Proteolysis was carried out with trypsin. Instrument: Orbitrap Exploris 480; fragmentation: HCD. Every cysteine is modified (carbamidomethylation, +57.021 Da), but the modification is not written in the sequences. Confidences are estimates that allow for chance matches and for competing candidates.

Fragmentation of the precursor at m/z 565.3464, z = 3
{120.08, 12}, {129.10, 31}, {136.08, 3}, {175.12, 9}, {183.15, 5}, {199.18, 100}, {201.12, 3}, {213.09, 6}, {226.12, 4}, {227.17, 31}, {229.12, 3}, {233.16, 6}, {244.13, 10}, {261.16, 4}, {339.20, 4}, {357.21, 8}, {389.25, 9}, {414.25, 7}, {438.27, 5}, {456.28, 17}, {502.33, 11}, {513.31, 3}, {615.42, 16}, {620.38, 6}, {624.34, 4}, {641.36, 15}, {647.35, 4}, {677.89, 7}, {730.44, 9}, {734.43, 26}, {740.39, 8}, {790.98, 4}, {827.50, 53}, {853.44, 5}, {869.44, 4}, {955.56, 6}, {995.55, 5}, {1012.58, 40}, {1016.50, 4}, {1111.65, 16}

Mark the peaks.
[(175.12, "y1"), (389.25, "y3"), (502.33, "y4"), (615.42, "y5"), (730.44, "y6"), (827.50, "y7"), (414.25, "y7(2+)"), (955.56, "y8"), (1012.58, "y9"), (1111.65, "y10"), (620.38, "y11(2+)"), (677.89, "y12(2+)"), (734.43, "y13(2+)"), (790.98, "y14(2+)"), (227.17, "b2"), (357.21, "y6-NH3(2+)"), (995.55, "y9-NH3"), (199.18, "a2"), (201.12, "int(LD-CO)"), (213.09, "int(PD)"), (226.12, "int(QP)"), (229.12, "int(LD)"), (244.13, "int(DK)"), (456.28, "int(LDKV)")]

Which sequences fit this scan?
- LILDKVGQPDLLTIR (99%)

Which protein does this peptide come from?
2,3-bisphosphoglycerate-dependent phosphoglycerate mutase (gpmA, Q1MMY4, Rhizobium johnstonii), residues 68 to 82 (not unique: other genes encoding it, 2).